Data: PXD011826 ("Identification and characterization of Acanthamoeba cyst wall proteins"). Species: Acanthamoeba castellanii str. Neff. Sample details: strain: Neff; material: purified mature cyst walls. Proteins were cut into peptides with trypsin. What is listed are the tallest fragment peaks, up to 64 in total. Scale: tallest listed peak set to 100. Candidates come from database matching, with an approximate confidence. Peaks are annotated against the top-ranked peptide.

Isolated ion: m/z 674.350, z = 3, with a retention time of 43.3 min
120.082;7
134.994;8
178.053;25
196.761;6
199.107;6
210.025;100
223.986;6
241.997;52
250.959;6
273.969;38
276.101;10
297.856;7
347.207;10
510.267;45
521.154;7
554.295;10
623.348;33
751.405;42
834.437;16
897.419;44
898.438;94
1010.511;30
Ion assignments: 347.21 is y3, 510.27 is y4, 623.35 is y5, 751.41 is y6, 898.44 is y7, 199.11 is b2, 554.30 is b5, 897.42 is b8, 1010.51 is b9, 834.44 is y7-CH4SO, 276.10 is internal-M(+15.99)Q
Candidate: TPINQLDDLIM(+15.99)QLYATR [0.99]
PTMs: oxidation on M11 | Bonds covered: 9 of 16 | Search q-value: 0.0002 | Source protein: Chorismate mutase subfamily protein (ACA1_188360, L8GTG4) | Location: 99-115 | Measured neutral mass: 2020.028 Da | Residues whose order the peaks leave open: T1-P2, I3-Q5, L6-D8, A15-R17